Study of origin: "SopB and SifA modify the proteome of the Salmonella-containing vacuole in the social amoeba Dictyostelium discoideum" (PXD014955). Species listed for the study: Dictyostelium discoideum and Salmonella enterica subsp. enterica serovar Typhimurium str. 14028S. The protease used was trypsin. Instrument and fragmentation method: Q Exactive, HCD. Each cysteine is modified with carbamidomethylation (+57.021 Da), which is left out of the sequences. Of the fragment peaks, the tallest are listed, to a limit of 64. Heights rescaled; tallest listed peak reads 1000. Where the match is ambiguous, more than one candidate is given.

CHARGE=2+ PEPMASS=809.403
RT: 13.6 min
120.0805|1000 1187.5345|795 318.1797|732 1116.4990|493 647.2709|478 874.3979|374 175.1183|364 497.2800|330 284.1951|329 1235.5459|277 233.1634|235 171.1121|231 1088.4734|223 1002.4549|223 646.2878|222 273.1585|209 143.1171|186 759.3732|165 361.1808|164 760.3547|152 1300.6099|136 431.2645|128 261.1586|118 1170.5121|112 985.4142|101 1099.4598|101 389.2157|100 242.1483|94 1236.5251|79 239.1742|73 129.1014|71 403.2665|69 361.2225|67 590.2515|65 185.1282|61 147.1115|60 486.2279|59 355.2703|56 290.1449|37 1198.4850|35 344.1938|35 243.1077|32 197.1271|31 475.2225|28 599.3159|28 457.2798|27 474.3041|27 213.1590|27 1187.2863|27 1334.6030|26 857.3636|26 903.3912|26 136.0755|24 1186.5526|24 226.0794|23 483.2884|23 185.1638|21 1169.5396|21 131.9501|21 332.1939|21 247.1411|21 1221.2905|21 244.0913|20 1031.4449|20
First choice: GLFIANQNIGN[+0.9840]NADR, probability 80%; alternatively GLFIANQNIGNN[+0.9840]ADR, probability 20%
Too few site-determining ions to place the modification firmly.
Matched peaks for the first candidate:
120.0805 → imm. F
143.1171 → a2
171.1121 → b2
175.1183 → y1
185.1282 → int IA
233.1634 → int LF-CO
243.1077 → int NQ
261.1586 → int LF
290.1449 → y2
318.1797 → b3
332.1939 → int FIA
361.1808 → y3
403.2665 → a4
431.2645 → b4
475.2225 → y4
590.2515 → y5
599.3159 → b6-NH3
647.2709 → y6
760.3547 → y7
857.3636 → y8-NH3
874.3979 → y8
1002.4549 → y9
1116.4990 → y10
1170.5121 → y11-NH3
1187.5345 → y11
1300.6099 → y12